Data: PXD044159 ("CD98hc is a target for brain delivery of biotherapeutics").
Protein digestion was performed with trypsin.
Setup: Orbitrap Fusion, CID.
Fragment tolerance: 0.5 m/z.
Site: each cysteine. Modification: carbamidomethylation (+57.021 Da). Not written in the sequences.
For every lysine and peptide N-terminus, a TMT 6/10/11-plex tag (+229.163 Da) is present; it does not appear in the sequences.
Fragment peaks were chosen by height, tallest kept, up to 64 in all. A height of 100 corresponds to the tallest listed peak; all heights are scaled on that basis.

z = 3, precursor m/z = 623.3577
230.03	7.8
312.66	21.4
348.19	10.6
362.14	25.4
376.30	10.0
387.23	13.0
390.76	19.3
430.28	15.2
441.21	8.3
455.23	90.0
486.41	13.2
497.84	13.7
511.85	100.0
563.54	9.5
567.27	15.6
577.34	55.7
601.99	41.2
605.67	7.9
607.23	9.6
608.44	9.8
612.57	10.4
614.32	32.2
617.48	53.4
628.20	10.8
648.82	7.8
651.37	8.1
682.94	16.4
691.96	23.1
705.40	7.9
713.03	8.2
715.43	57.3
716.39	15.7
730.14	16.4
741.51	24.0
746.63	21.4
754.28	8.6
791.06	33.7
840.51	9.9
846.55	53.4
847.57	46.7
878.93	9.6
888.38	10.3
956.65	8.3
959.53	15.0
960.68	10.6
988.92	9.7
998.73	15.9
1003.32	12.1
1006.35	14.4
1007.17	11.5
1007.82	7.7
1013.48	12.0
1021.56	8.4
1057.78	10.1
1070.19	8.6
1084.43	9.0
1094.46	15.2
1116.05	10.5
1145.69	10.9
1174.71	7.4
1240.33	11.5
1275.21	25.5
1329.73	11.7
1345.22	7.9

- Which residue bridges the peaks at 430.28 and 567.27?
  They sit 136.99 apart, and that matches histidine (H) (residue mass 137.06).

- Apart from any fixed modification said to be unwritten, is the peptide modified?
  None.

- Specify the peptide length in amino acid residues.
  Its length is 15 residues.

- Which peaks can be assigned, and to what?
  312.66  b4^2
362.14  b5^2
387.23  y3
390.76  b6^2
430.28  b2
455.23  b7^2
486.41  y4
511.85  b8^2
567.27  b3
577.34  b9^2
614.32  y5
617.48  prec-18^3
651.37  y12^2
682.94  b11-18^2
691.96  b11^2
705.40  b5-18
715.43  y6
716.39  y6 iso1
741.51  b12^2
791.06  b13^2
846.55  y7
959.53  y8
960.68  y8 iso1
1145.69  y10

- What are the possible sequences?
  1) SIHGVGELMTQVVLR	firm

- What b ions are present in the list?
  b2, b3, b4, b5, b6, b7, b8, b9, b11, b12 and b13.

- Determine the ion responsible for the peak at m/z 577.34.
  The peak at m/z 577.34 is the ion b9^2, which here means the first 9 residues (SIHGVGELM), charge 2+.

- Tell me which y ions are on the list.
  y3, y4, y5, y6, y7, y8, y10 and y12.